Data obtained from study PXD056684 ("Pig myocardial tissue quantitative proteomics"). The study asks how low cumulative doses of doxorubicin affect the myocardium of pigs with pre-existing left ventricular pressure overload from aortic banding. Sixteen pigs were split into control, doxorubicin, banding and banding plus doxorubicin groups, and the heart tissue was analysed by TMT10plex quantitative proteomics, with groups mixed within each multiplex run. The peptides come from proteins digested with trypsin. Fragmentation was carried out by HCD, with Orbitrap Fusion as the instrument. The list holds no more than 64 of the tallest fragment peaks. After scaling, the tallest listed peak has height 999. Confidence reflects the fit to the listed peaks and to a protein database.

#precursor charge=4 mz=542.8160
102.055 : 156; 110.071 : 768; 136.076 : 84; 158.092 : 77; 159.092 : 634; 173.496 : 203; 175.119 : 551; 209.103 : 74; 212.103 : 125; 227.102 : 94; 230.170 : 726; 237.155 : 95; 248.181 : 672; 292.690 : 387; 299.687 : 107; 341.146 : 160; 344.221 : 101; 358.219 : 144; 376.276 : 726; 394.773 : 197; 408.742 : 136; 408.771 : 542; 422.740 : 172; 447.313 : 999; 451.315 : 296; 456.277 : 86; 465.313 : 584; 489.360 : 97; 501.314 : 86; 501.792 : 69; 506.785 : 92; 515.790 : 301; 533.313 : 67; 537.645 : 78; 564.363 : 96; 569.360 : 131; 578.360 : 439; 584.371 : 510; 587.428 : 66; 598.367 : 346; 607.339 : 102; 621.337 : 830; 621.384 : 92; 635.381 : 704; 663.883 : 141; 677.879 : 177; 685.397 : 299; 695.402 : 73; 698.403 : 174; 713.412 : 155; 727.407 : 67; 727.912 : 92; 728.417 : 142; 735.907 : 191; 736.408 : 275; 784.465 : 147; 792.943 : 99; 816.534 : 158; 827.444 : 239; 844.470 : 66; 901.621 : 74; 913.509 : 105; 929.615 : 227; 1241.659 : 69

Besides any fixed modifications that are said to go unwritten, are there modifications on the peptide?
Yes, the following: a TMT 6/10/11-plex tag on the N-terminus, a TMT 6/10/11-plex tag on K1 and a TMT 6/10/11-plex tag on K12.

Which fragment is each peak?
376.28 is y1 +K[TMT6plex] | 447.31 is y2 +A | 584.37 is y3 +H | 292.69 is y3++ | 713.41 is y4 +E | 587.43 is b1 +[TMT6plex]-K[TMT6plex] | 816.53 is b3 +TQ | 408.77 is b3++ | 929.62 is b4 +I | 465.31 is b4++ | 578.36 is b6++ +PE | 635.38 is b7++ +N | 728.42 is b8++ +W | 792.94 is b9++ +E | 695.40 is y4-H2O | 569.36 is b6-H2O++ | 901.62 is a4 | 209.10 is internal HA | 227.10 is internal PE | 341.15 is internal PEN | 102.06 is imm E | 110.07 is imm H | 159.09 is imm W | 230.17 is intact tag

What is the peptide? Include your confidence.
[TMT6plex]-K[TMT6plex]TQIPENWEHAK[TMT6plex]
How sure: 99%